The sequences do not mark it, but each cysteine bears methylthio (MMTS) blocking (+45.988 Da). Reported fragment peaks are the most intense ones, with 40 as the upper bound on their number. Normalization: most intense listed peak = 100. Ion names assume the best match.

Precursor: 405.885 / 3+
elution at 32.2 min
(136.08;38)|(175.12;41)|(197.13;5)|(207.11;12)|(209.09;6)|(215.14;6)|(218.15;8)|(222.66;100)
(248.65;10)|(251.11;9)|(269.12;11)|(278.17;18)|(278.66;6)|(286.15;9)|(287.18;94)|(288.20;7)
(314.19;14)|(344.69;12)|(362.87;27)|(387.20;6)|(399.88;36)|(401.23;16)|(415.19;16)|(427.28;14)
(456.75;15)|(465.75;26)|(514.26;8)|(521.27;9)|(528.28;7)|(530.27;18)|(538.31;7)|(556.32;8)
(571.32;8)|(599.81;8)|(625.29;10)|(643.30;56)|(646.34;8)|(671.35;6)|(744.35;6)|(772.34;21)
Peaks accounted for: y1 175.12; y3^2 222.66; b2-17 269.12; y4-18^2 278.17; y4-17^2 278.66; b2 286.15; y4^2 287.18; y2-17 314.19; y5^2 344.69; y8^3 362.87; a3 387.20; p-18^3 399.88; y6^2 401.23; b3 415.19; y3-17 427.28; y7-18^2 456.75; y7^2 465.75; internal RELD 514.26; b8^2 521.27; b4 528.28; y4-17 556.32; b5-18 625.29; b5 643.30; y5-17 671.35; a6 744.35; b6 772.34
Best candidate: ERELDELRR
How sure: secure
Alternatives: nothing close
Chemical formula: C49H86N18O18 | Calculated mass: 1214.6367 Da | Explained intensity: 80% | Backbone bonds with an ion: 7 of 8 | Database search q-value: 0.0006 | Taxon: Marchantia polymorpha | Neutral mass: 1214.633 Da

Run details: Species of origin: Marchantia polymorpha. Proteolysis: trypsin. For these measurements the instrument was Orbitrap Exploris 480 and fragmentation was done by HCD.